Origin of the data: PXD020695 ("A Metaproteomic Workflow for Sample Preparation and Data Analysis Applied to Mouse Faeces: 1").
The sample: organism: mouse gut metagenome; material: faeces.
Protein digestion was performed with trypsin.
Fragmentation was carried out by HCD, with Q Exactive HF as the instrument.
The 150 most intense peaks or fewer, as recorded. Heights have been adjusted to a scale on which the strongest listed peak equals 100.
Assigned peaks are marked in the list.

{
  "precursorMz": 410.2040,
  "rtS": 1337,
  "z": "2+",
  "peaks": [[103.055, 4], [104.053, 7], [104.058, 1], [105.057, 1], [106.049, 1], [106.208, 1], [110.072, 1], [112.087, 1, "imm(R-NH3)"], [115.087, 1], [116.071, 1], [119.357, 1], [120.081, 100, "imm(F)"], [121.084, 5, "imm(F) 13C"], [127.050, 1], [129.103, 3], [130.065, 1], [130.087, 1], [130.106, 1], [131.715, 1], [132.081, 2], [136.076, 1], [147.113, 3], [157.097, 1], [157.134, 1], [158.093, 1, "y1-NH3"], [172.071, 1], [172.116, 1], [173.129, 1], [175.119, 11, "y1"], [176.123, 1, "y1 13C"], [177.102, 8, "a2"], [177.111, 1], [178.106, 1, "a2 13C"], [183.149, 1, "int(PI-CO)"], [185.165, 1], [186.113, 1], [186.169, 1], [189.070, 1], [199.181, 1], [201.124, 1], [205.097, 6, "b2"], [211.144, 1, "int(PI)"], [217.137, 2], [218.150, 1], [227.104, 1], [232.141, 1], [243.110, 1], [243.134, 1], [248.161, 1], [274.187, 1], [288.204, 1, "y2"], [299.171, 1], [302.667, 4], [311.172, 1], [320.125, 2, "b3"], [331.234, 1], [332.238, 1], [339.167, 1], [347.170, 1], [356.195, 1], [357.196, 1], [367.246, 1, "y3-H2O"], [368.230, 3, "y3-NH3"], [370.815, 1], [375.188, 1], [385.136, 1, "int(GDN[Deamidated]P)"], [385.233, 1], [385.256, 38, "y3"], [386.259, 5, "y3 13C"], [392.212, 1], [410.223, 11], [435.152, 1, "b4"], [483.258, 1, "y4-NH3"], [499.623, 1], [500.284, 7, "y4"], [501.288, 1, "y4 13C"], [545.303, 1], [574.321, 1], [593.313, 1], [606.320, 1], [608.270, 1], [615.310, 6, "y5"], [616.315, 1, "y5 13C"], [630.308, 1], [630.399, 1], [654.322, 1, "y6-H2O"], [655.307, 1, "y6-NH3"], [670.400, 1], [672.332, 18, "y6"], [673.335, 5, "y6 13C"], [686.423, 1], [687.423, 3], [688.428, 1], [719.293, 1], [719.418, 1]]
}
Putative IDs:
1) FGDN[Deamidated]PIR (almost certain)
Modifications: deamidation on N4 | Formula: C36H54N10O12 | Calculated monoisotopic mass: 818.3923 Da | Error: +1.4 ppm | Matched intensity: 78% | Bond coverage: 6 of 6 | Observed mass: 818.393 Da | Residues the ladder does not order: none